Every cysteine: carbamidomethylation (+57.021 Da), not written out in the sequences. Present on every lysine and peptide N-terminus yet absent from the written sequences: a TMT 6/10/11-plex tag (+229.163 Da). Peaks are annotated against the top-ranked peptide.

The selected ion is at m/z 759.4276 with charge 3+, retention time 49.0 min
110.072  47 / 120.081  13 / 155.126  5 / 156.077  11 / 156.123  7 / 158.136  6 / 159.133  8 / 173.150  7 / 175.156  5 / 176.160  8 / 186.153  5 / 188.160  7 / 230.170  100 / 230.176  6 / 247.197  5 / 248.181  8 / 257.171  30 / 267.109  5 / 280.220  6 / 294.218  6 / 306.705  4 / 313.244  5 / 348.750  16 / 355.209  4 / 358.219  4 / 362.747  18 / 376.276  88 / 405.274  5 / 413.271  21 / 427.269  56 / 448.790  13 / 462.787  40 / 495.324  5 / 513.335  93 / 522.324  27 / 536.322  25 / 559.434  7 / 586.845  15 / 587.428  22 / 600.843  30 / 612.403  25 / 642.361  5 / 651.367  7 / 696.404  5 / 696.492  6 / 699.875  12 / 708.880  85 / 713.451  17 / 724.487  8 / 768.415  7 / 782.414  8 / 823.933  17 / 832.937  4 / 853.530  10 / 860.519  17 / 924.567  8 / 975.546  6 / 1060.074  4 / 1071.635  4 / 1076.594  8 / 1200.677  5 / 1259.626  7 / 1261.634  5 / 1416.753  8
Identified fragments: y1 at 376.28 | y2 at 513.34 | y2^2 at 257.17 | y3 at 612.40 | y3^2 at 306.71 | y4 at 713.45 | y5 at 860.52 | y6 at 975.55 | y7 at 1076.59 | b1 at 587.43 | b1^2 at 294.22 | b2 at 724.49 | b2^2 at 362.75 | b3 at 853.53 | b3^2 at 427.27 | b4 at 924.57 | b4^2 at 462.79 | b5 at 1071.64 | b5^2 at 536.32 | b6 at 1200.68 | b6^2 at 600.84 | b7^2 at 651.37 | b8 at 1416.75 | b8^2 at 708.88 | b9^2 at 782.41 | b10^2 at 832.94 | y2-H2O at 495.32 | b7-H2O^2 at 642.36 | b8-H2O^2 at 699.88 | b10-H2O^2 at 823.93 | a1 at 559.43 | a2 at 696.49 | HE internal at 267.11 | H immonium at 110.07 | F immonium at 120.08 | intact tag at 230.17
Proposed sequence: KHEAFETDFTVHK
Match confidence: 99%
Elemental formula: C96[13C]12H165N22[15N]3O28
Calculated monoisotopic mass: 2275.2570 Da
Precursor mass error: +1.8 ppm
Intensity explained: 79%
Backbone bonds with an ion: 12 of 12
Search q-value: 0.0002

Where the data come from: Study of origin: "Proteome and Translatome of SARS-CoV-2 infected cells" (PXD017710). The sample derives from Homo sapiens. Experimental condition: run type: fraction series; material: cells; fraction: 5. Enzyme: trypsin. Acquired on Q Exactive HF with HCD.